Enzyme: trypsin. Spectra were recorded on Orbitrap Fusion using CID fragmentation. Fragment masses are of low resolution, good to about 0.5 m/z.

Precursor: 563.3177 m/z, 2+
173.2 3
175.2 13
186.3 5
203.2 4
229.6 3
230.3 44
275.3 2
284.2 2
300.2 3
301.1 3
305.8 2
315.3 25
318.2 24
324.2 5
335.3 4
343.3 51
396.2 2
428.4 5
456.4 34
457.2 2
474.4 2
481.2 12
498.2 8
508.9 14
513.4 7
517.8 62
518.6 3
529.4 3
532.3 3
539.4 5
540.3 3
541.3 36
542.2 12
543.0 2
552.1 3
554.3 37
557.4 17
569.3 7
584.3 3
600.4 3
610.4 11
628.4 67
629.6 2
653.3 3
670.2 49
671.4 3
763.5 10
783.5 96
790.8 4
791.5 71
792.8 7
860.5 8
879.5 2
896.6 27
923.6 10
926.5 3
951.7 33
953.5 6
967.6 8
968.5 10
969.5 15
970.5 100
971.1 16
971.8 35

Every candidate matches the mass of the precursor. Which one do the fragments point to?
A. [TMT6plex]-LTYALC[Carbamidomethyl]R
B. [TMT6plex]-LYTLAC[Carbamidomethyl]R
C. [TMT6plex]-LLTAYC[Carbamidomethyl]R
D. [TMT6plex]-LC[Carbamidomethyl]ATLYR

C, sequence [TMT6plex]-LLTAYC[Carbamidomethyl]R.

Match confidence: 0.99
Marked peaks: 175.2 [y1]; 315.3 [a1]; 318.2 [y2-17]; 335.3 [y2]; 343.3 [b1]; 428.4 [a2]; 456.4 [b2]; 457.2 [b2 13C]; 481.2 [y3-17]; 498.2 [y3]; 529.4 [a3]; 539.4 [b3-18]; 554.3 [parent-18^2+]; 557.4 [b3]; 569.3 [y4]; 600.4 [a4]; 610.4 [b4-18]; 628.4 [b4]; 629.6 [b4 13C]; 653.3 [y5-17]; 670.2 [y5]; 671.4 [y5 13C]; 763.5 [a5]; 783.5 [y6]; 791.5 [b5]; 951.7 [b6]